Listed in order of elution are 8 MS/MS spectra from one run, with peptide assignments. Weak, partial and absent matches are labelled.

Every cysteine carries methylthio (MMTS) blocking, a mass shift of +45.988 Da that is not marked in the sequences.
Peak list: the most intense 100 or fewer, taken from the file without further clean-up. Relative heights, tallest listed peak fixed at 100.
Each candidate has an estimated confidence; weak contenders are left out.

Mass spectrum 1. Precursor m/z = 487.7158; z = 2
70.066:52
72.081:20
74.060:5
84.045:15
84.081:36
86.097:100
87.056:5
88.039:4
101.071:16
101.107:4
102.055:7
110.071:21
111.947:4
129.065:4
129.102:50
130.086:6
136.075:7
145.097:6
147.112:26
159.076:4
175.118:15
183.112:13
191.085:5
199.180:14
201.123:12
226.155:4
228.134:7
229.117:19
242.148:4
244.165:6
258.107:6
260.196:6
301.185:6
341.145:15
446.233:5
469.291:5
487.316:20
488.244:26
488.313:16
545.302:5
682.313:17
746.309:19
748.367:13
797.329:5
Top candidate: no confident match
Precursor neutral mass: 973.417 Da

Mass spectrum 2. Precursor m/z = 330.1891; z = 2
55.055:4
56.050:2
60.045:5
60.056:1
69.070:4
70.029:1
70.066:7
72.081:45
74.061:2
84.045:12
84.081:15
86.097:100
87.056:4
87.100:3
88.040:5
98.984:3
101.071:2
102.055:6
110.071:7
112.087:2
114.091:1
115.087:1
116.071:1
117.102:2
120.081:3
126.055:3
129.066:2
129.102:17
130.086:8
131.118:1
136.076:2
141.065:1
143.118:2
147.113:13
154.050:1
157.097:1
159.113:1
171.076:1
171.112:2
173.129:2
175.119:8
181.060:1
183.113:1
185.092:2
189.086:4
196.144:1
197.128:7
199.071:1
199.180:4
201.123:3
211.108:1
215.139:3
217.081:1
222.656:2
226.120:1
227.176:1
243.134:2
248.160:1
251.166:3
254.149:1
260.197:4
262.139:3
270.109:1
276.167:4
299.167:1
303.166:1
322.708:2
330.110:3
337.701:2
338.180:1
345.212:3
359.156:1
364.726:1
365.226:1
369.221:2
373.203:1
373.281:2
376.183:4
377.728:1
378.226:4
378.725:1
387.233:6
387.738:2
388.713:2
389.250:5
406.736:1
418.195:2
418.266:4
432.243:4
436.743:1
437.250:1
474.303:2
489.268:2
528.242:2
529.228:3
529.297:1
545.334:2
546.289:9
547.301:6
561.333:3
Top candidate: IGAAAEK (confidence 30%); none of these (confidence 70%)
Precursor neutral mass: 658.364 Da
Peak labels: immonium E-H2O at 84.05, immonium K-NH3 at 84.08, immonium L/I at 86.10, immonium L/I isotope at 87.10, immonium E at 102.06, y1-H2O at 129.10, y1-NH3 at 130.09, a2 at 143.12, y1 at 147.11, b2 at 171.11, y5 at 489.27, y6 at 546.29

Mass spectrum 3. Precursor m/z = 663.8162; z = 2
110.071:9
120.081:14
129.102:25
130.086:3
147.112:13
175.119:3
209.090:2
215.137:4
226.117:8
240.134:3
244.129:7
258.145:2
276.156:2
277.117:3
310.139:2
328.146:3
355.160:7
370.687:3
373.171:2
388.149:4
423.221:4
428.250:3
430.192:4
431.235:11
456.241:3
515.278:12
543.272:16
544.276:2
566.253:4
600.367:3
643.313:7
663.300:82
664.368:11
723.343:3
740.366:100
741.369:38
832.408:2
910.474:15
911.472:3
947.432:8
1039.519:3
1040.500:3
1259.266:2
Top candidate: no reliable match
Precursor neutral mass: 1325.618 Da

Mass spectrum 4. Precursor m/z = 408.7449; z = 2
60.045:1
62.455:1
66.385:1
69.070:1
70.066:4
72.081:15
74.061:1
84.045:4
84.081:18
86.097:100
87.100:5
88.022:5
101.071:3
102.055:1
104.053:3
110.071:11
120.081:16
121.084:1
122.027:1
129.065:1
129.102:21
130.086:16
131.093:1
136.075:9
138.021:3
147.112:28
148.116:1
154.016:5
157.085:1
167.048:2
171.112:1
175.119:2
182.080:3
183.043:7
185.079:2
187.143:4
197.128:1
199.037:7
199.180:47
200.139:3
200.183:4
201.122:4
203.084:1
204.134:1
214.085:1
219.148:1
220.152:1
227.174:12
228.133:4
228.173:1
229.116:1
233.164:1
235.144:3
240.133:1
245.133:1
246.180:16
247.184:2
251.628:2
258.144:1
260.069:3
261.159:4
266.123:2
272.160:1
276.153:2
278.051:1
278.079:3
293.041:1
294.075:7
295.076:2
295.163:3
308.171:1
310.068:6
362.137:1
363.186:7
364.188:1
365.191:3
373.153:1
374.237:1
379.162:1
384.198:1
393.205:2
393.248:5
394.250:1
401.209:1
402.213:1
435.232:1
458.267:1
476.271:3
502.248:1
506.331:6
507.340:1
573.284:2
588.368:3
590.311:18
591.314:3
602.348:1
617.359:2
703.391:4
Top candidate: LINLSEK (confidence 95%)
Backbone bonds with an ion: 6 of 6
From protein: Midasin (MDN1, Q12019)
Precursor neutral mass: 815.475 Da
Peak labels: immonium S at 60.05, immonium E-H2O at 84.05, immonium K-NH3 at 84.08, immonium L/I at 86.10, immonium L/I isotope at 87.10, immonium E at 102.06, y1-H2O at 129.10, y1-NH3 at 130.09, y1 at 147.11, y1 isotope at 148.12, a2 at 199.18, int. IN-CO at 200.14, a2 isotope at 200.18, int. LS at 201.12, b2 at 227.17, int. IN at 228.13, y2-H2O at 258.14, y2 at 276.15, y3 at 363.19, y3 isotope at 364.19, y4 at 476.27, y5-NH3 at 573.28, y5 at 590.31, y5 isotope at 591.31, y6 at 703.39

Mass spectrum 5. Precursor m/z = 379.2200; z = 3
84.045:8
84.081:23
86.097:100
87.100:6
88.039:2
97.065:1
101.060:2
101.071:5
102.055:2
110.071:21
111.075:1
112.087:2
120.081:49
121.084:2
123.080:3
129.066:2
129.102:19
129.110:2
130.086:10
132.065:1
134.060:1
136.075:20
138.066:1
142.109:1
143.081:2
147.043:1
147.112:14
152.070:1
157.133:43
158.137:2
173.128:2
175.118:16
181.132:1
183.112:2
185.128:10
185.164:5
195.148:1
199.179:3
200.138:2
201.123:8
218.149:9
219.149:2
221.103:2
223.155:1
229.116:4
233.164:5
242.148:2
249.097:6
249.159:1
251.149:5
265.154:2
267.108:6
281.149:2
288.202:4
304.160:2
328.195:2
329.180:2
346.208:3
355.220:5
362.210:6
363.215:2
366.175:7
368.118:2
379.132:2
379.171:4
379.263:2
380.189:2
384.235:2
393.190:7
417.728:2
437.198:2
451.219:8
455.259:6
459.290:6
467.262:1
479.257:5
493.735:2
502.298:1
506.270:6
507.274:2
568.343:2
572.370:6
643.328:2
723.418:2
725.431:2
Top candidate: no peptide assigned
Precursor neutral mass: 1134.638 Da

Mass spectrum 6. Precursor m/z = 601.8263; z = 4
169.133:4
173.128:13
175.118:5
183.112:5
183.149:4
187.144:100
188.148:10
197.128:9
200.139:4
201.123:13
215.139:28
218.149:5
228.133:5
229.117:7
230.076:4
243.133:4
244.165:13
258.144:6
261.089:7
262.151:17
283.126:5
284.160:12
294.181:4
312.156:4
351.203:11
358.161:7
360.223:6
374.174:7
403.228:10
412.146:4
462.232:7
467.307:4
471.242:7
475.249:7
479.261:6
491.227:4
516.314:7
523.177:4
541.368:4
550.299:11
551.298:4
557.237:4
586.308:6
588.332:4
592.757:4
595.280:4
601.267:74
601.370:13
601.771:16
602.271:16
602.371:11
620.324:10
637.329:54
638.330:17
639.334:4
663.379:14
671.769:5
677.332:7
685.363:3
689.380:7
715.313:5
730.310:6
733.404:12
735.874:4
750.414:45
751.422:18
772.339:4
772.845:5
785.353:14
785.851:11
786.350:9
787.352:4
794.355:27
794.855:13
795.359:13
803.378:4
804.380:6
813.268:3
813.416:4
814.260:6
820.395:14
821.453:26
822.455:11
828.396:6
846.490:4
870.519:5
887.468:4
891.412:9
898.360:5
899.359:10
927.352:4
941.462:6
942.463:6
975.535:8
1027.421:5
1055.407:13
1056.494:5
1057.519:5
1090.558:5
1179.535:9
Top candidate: not identified
Precursor neutral mass: 2403.276 Da

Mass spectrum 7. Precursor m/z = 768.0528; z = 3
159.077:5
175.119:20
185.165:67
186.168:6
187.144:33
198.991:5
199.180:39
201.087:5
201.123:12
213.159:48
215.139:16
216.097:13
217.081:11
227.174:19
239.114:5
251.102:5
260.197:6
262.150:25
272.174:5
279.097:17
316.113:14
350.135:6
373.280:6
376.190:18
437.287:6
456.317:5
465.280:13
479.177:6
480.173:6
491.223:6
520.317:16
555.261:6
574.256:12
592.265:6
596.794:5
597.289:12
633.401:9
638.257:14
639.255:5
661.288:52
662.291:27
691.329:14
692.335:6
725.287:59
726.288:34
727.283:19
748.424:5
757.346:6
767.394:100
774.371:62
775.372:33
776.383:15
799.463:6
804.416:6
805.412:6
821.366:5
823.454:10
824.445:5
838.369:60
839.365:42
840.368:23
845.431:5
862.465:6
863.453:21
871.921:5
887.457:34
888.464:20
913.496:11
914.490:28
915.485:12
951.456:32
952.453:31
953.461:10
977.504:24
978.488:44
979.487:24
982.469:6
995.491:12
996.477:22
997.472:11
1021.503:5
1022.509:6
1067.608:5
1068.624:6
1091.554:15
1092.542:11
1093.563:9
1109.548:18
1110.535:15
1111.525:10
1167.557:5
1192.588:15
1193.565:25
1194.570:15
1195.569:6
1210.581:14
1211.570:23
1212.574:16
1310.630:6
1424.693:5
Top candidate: no peptide assigned
Precursor neutral mass: 2301.137 Da
Seems to contain ions of: VLYDAEISQIHQSVTDTNVILSM(ox)DNSR/4 at m/z 766.88, with y1 at 175.12, b2 at 213.16, y2 at 262.15, y4 at 491.22, y5 at 638.26, b6 at 691.33, y6 at 725.29, b7 at 804.42, y7 at 838.37, y8 at 951.46

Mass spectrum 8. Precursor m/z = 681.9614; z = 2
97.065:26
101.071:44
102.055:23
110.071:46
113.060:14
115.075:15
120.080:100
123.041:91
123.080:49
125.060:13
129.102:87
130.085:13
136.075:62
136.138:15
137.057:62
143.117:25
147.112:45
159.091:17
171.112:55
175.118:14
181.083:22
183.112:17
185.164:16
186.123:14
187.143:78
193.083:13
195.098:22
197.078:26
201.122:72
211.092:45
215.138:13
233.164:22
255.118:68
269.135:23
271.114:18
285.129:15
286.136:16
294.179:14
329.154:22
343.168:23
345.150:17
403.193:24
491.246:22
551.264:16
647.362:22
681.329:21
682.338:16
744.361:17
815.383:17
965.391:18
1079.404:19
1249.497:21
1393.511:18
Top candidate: no reliable match
Precursor neutral mass: 1361.908 Da

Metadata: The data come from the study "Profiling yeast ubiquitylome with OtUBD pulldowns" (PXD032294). organism=Saccharomyces cerevisiae. Yeast grown in YPD to mid-log phase and lysed by cryogrinding with NEM. Lysate was native or urea-denatured, then pulled down with OtUBD or control resin and eluted with glycine pH 2.5. Proteins were MMTS-alkylated, trypsin-digested and analysed by LC-MS/MS on a Q Exactive. Experimental condition: material: whole cell lysate, affinity pulldown eluate; medium: YPD; time: mid-exponential phase. Digestion of the proteins employed trypsin. The instrument was Q Exactive.